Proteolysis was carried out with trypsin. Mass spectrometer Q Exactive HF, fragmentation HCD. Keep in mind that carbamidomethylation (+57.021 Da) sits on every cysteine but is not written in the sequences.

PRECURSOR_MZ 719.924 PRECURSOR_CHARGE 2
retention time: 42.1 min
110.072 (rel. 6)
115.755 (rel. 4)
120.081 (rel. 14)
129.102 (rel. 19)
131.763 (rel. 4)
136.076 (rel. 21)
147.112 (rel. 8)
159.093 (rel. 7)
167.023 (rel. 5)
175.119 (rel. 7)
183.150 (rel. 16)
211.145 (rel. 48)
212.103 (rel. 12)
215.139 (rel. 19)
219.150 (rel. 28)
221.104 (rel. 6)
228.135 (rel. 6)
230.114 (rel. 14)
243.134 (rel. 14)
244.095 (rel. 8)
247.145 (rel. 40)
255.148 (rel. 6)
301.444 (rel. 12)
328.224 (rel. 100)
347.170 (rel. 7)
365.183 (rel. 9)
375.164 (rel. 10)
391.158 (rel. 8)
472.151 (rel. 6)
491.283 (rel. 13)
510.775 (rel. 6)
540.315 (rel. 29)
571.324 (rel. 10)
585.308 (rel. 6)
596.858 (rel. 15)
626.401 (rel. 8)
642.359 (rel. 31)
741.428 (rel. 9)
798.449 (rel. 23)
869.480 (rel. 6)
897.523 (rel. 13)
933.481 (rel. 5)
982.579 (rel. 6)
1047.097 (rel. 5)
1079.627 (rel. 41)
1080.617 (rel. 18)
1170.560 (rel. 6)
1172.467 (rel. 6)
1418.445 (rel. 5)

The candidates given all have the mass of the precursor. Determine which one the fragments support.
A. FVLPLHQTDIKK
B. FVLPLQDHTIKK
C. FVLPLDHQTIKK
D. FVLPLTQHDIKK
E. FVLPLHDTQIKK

B

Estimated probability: 0.99
What each peak is: immonium H (110.072), immonium F (120.081), y1-H2O (129.102), y1 (147.112), a2 (219.150), b2 (247.145), y9²⁺ (540.315), y10²⁺ (596.858), y5 (626.401), y6 (741.428), y7 (869.480), b8-NH3 (933.481), y8 (982.579), y9 (1079.627)